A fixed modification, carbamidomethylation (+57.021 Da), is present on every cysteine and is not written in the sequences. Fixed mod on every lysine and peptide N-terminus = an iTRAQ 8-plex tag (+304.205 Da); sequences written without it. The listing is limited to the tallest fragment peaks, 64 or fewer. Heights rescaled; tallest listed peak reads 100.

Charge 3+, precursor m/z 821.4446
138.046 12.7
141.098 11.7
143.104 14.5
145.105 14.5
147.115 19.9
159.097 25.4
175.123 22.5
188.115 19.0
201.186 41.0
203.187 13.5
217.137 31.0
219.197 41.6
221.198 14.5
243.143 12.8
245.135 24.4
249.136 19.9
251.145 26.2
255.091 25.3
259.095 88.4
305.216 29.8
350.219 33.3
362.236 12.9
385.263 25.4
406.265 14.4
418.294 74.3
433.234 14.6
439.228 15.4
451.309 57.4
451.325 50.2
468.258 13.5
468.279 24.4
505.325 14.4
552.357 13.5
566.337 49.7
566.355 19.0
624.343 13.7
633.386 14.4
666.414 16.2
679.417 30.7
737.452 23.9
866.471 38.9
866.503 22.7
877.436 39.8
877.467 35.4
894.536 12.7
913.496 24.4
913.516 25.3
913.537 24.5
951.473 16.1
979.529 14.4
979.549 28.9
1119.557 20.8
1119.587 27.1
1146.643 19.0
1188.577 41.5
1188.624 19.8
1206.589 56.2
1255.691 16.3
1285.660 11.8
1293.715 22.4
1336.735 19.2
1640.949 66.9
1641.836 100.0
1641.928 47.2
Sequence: ISQEDLESPFVSFLDK
Assignment confidence: confident
Modifications: only the fixed ones
Chemical formula: C98[13C]14H176N24[15N]2O35
Monoisotopic mass: 2461.3202 Da
Share of listed intensity explained: 20%
Bond coverage: 9 of 15
Protein match: RWP-RK domain-containing protein (Ahy_Scaffold1g107205, A0A444WV06)
Residues: 222-237
Organism: Arachis hypogaea
Observed mass: 2461.312 Da
Order taken from the database: E4-D5, L6-E7, S8-V11, S12-F13
Annotated peaks: 418.294 = b1; 451.325 = y1; 505.325 = b2; 566.337 = y2; 633.386 = b3; 679.417 = y3; 877.467 = b5; 913.537 = y5; 1119.587 = b7; 1188.624 = b8-H2O; 1285.660 = b9-H2O

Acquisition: The sample was prepared from Arachis hypogaea. Conditions of this sample: run type: fraction series; material: shell; extract: high-pH reversed-phase peptide fraction; itraq channels: mixed treatment conditions. Digestion: trypsin. MS instrument: TripleTOF 5600.